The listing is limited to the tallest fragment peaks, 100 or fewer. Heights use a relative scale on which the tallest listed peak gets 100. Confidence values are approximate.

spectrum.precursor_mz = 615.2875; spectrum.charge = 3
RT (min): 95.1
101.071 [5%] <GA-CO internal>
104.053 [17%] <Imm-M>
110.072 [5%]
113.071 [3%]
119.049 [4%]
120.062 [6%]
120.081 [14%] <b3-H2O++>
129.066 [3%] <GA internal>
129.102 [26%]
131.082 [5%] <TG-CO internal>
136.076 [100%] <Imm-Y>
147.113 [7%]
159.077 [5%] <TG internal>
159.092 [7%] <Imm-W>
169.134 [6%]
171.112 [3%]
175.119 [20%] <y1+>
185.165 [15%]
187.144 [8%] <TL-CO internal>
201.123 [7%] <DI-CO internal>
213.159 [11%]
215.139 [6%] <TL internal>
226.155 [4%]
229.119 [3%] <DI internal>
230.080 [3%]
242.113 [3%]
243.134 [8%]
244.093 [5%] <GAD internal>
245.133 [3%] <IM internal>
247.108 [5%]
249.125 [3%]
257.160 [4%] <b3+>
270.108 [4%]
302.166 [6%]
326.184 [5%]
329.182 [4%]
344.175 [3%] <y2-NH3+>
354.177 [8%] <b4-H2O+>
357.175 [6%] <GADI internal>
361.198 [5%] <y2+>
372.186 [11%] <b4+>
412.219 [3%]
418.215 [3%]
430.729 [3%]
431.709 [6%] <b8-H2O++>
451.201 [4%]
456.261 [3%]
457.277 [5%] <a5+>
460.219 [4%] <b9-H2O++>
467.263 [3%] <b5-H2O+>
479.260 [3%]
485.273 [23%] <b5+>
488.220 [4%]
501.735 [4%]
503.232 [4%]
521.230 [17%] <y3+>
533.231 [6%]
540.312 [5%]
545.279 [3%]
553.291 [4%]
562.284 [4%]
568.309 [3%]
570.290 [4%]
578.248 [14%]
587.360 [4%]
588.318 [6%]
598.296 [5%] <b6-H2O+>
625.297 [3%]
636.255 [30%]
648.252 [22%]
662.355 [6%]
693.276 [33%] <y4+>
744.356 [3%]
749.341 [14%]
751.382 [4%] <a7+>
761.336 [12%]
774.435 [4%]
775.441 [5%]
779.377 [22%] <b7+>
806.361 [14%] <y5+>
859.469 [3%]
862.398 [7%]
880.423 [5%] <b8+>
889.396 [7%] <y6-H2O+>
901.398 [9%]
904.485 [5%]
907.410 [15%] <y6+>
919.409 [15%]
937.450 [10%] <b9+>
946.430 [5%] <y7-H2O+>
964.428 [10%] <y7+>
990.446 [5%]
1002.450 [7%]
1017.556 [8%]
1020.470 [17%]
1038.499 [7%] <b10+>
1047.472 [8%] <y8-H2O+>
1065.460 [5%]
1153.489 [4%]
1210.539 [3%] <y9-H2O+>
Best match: KGADIMYTGTLD[Carbamidomethyl]C[Carbamidomethyl]WR [75%]

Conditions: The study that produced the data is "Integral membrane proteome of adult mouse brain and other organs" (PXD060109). The biological source of the sample is Mus musculus. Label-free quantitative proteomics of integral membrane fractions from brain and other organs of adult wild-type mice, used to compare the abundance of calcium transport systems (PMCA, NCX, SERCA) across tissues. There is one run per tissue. Cleavage enzyme: trypsin.